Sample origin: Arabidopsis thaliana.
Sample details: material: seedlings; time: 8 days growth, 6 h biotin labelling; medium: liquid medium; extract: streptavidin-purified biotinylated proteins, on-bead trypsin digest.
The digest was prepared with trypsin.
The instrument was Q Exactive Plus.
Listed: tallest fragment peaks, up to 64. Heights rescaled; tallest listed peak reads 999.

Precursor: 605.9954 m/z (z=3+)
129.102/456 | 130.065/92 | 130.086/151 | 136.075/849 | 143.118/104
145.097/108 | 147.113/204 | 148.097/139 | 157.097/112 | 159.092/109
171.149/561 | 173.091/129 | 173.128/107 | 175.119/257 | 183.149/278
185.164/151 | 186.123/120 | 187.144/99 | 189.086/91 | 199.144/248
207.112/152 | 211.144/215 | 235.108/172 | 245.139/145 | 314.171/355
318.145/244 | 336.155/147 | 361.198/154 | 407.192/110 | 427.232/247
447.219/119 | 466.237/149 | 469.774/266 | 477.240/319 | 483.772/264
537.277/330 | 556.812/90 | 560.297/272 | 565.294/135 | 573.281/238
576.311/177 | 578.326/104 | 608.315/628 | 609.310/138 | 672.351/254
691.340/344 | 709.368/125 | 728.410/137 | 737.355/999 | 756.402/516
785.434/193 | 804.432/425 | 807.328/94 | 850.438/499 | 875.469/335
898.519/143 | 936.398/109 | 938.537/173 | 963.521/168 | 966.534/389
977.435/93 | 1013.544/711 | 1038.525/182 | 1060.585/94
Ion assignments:
mz,ion
175.119,y1
466.237,y3
537.277,y4
608.315,y5
737.355,y6
850.438,y7
963.521,y8
1060.585,y9
756.402,b7
427.232,b8^2
966.534,b9
483.772,b9^2
938.537,a9
136.075,imm. Y
Plausible peptides:
1) AKREEAAPLIEAAYQR [firm]
Mods: none
Calculated mass: 1814.9639 Da
Error: +0.3 ppm
Explained intensity: 36%
Bonds covered: 8 of 15
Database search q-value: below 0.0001
Measured neutral mass: 1814.964 Da
Another precursor seems to contribute: VVDLIVHMSKA/2 at m/z 606.34, with b2 199.144, b3 314.171, y5 573.281, y6 672.351, y7 785.434, y8 898.519, y9 1013.544